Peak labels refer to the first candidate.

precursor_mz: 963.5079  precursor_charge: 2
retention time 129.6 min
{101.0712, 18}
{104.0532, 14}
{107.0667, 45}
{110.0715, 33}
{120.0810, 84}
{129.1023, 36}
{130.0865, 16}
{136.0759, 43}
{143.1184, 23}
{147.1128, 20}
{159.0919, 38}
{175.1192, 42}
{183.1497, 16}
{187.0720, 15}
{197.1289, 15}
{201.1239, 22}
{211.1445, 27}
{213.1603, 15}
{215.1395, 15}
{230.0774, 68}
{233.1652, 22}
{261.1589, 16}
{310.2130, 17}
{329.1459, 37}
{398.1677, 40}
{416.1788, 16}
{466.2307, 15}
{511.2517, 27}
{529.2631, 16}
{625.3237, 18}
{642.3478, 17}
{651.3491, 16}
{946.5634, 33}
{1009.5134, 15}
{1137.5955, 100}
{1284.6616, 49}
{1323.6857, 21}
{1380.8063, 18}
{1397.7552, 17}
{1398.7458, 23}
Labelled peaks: 147.11 is y1 | 261.16 is y2 | 651.35 is y5 | 1137.60 is y9 | 1284.66 is y10 | 1397.76 is y11 | 230.08 is b2 | 329.15 is b3 | 416.18 is b4 | 529.26 is b5 | 642.35 is b6 | 129.10 is y1-H2O | 130.09 is y1-NH3 | 398.17 is b4-H2O | 511.25 is b5-H2O | 625.32 is b6-NH3 | 183.15 is int(PI-CO) | 201.12 is int(SL) | 211.14 is int(PI) | 120.08 is imm(F) | 136.08 is imm(Y)
Likeliest peptide: DNVSLLFPIFENYLNK
Probability: 99%
Elemental formula: C91H136N20O26
Calculated mass: 1924.9935 Da
Precursor mass error: +4.0 ppm
Measured neutral mass: 1925.001 Da

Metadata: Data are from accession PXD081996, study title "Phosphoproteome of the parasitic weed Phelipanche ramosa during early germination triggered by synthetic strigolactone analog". Conditions of this sample: organism: Phelipanche ramosa; material: seeds. Cleavage enzyme: trypsin. These are HCD spectra acquired on Orbitrap Exploris 240.